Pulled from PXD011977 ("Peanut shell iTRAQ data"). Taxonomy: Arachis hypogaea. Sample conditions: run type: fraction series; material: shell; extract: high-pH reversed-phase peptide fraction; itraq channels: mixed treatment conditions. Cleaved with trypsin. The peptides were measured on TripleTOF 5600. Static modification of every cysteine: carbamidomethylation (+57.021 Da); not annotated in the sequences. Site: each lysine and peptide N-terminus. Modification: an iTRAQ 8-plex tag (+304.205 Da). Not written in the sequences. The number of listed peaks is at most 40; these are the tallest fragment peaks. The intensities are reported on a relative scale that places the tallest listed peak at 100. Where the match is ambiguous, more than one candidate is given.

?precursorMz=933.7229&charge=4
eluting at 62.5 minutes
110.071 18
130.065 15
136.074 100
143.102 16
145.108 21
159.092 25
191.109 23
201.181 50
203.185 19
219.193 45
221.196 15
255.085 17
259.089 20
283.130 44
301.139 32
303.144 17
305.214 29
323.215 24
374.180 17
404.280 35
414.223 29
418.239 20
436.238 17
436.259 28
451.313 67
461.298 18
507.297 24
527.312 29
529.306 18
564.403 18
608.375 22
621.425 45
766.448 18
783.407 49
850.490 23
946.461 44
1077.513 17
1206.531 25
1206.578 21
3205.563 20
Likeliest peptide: MAFEYMETDTELGNLFGQAMAQAGSLGLK (strong, 90%)
PTMs: only the fixed ones; Order not fixed by the main ion series: F3-E4, T8-L26
Assignments: 136.074 imm(Y); 305.214 cleaved tag; 436.259 b1; 451.313 y1; 507.297 b2; 564.403 y2; 621.425 y3; 783.407 b4; 946.461 b5; 1077.513 b6; 1206.531 b7